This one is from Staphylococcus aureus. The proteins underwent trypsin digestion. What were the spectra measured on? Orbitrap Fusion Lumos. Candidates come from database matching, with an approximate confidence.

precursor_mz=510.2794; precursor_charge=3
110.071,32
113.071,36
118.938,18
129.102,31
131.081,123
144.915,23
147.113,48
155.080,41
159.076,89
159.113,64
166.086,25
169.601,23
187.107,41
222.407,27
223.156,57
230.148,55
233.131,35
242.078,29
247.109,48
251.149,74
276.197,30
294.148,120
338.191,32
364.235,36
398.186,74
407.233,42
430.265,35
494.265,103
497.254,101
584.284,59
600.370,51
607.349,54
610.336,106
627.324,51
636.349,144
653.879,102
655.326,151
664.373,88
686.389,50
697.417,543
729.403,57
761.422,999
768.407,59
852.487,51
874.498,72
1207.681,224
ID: ASVM(+15.99)LHLPGLSIM(+15.99)K (confidence 99%)
Mods: oxidation on M4 and oxidation on M13 | Chemical formula: C67H117N17O19S2 | Precursor mass error: +0.7 ppm | Cleavages seen: 11 of 13 | Taxon: Staphylococcus aureus | Order not shown by the fragments: M4-H6
Ions assigned:
761.42,y7
1207.68,y11-CH4SO
655.33,b6
636.35,y11++
131.08,a2
294.15,y2
494.27,y4
497.25,internal-VM(+15.99)LH
159.08,b2
664.37,y6
251.15,internal-LH
398.19,internal-M(+15.99)LH
874.50,y8
159.11,internal-SV-CO
768.41,b7
729.40,y13++
223.16,internal-LH-CO
230.15,a3
607.35,y5
600.37,y6-CH4SO
247.11,internal-VM(+15.99)
147.11,y1
407.23,y3
187.11,internal-SV
155.08,internal-PG
364.24,internal-LHL
430.27,y4-CH4SO
110.07,Imm-H
129.10,y1-H2O